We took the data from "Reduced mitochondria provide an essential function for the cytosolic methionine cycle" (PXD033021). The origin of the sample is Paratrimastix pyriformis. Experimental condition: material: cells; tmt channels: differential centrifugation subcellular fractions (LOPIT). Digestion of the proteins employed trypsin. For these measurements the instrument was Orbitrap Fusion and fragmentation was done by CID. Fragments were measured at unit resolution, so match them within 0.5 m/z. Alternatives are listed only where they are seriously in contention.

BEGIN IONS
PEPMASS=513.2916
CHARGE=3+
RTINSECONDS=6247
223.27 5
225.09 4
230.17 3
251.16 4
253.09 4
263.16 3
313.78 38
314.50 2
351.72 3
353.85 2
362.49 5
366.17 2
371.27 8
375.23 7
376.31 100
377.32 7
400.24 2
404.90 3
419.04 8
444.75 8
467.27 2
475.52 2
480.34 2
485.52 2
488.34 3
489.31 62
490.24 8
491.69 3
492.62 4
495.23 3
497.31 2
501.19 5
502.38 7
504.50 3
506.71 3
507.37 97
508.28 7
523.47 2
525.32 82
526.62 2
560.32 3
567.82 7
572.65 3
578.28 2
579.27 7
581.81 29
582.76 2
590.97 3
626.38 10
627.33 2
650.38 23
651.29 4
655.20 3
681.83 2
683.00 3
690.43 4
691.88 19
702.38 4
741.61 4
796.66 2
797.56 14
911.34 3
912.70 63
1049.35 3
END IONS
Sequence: (tmt)-FMAAFDHIK(tmt) [secure, 99%]
Mods: a TMT 6/10/11-plex tag on the N-terminus and a TMT 6/10/11-plex tag on K9 | Chemical formula: C67[13C]8H114N14[15N]2O16S | Calculated mass: 1536.8529 Da | Precursor error: +0.1 ppm | Intensity explained: 76% | Cleavages seen: 6 of 8 | Organism: Paratrimastix pyriformis | Observed mass: 1536.853 Da
Ion assignments:
- y3^2, 313.78
- y4^2, 371.27
- y1, 376.31
- y5^2, 444.75
- y2, 489.31
- y2 M+1, 490.24
- precursor-18^3, 507.37
- b7^2, 525.32
- b3, 579.27
- b8^2 or y8^2, 581.81
- y3, 626.38
- y3 M+1, 627.33
- b4, 650.38
- b4 M+1, 651.29
- y4, 741.61
- b5, 797.56
- b6, 912.70